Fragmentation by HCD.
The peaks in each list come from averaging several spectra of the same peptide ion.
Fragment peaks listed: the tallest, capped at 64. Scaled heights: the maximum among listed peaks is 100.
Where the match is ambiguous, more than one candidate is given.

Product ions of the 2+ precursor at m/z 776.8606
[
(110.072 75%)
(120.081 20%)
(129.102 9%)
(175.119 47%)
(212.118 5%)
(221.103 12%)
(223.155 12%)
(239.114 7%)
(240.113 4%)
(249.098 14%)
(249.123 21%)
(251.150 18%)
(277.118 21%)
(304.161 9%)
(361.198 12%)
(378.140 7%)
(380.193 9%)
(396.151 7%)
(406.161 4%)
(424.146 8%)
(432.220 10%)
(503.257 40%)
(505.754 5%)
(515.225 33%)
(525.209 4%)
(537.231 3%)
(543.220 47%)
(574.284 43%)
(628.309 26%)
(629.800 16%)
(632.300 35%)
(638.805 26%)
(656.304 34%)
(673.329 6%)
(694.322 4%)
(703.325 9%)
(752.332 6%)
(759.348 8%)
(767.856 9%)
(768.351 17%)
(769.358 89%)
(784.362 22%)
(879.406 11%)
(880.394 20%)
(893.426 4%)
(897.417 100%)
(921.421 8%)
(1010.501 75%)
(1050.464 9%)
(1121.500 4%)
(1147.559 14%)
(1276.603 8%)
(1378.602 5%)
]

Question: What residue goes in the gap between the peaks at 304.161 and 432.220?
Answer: The gap amounts to 128.059; the matching residue is glutamine (Q) at residue mass 128.059.

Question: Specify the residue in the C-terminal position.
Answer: The residue is arginine (R).

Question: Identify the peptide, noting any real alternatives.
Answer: FEEHLQHEAQER (prob. 99%)

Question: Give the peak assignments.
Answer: 110.072 immonium H; 120.081 immonium F; 175.119 y1+; 223.155 HL-CO internal; 249.123 a2+; 251.150 HL internal; 277.118 b2+; 304.161 y2+; 378.140 EEH-H2O internal; 380.193 EHL internal; 396.151 EEH internal; 406.161 b3+; 432.220 y3+; 503.257 y4+; 505.754 y8++; 515.225 a4+; 525.209 b4-H2O+; 543.220 b4+; 574.284 y9++; 628.309 a5+; 629.800 y10-H2O++; 632.300 y5+; 638.805 y10++; 656.304 b5+; 694.322 y11-H2O++; 703.325 y11++; 752.332 y6-NH3+; 767.856 p-H2O++; 768.351 p-NH3++; 769.358 y6+; 784.362 b6+; 879.406 y7-H2O+; 880.394 y7-NH3+; 893.426 a7+; 897.417 y7+; 921.421 b7+; 1010.501 y8+; 1050.464 b8+; 1121.500 b9+; 1147.559 y9+; 1276.603 y10+; 1378.602 b11+

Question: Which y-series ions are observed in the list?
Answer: y1, y2, y3, y4, y5, y6, y7, y8, y9, y10 and y11.

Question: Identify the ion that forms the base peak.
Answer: m/z: 897.417 | Ion: y7+ | Description: the last 7 residues (QHEAQER), charge 1+

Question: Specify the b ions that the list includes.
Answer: b2, b3, b4, b5, b6, b7, b8, b9 and b11.